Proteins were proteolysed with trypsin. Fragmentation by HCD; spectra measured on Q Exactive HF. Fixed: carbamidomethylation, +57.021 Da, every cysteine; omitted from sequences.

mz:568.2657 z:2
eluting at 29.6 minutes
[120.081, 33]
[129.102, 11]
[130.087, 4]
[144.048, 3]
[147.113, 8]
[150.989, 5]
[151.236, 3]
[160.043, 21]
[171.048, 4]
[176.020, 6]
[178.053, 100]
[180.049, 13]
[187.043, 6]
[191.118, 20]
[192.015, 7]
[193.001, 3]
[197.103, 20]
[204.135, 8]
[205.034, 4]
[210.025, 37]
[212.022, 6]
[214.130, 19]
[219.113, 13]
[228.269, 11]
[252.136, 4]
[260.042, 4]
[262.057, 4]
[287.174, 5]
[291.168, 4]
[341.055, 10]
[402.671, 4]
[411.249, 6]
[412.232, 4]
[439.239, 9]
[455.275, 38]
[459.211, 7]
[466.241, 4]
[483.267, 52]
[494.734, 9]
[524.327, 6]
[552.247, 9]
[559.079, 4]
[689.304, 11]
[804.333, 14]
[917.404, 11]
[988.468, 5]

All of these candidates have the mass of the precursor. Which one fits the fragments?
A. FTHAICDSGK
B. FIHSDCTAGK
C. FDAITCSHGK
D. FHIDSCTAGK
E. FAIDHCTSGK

Which one? E, FAIDHCTSGK.

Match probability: 99%
Annotation: imm F at 120.08, y1-H2O at 129.10, y1-NH3 at 130.09, y1 at 147.11, a2 at 191.12, y2 at 204.14, b2 at 219.11, y3 at 291.17, y7²⁺ at 402.67, y8²⁺ at 459.21, y9²⁺ at 494.73, y5 at 552.25, y6 at 689.30, y7 at 804.33, y8 at 917.40, y9 at 988.47